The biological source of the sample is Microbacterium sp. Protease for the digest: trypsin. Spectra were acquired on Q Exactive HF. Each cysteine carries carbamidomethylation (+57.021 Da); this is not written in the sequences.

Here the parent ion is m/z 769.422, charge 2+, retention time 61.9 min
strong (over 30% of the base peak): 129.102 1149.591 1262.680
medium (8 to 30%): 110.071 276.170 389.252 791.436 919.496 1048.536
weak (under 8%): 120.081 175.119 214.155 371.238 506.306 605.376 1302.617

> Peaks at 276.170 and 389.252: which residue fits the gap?
For a gap of 113.082, the match is leucine or isoleucine (L/I), with residue mass 113.084.

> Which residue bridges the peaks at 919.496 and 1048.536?
The step is 129.040; glutamate (E) has residue mass 129.043 and matches it.

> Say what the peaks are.
120.081  imm(F)
175.119  y1+
276.170  b2+
371.238  b3-H2O+
389.252  b3+
506.306  y4+
605.376  y5+
791.436  y7+
919.496  y8+
1048.536  y9+
1149.591  y10+
1262.680  y11+

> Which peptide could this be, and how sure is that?
FKLTEQGEVIFAR (confident)

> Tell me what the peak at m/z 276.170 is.
Peak m/z 276.170 -> b2+: the first 2 residues (FK), charge 1+.

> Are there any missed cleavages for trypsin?
1; cleavage was missed after K2.

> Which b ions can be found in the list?
b2 and b3.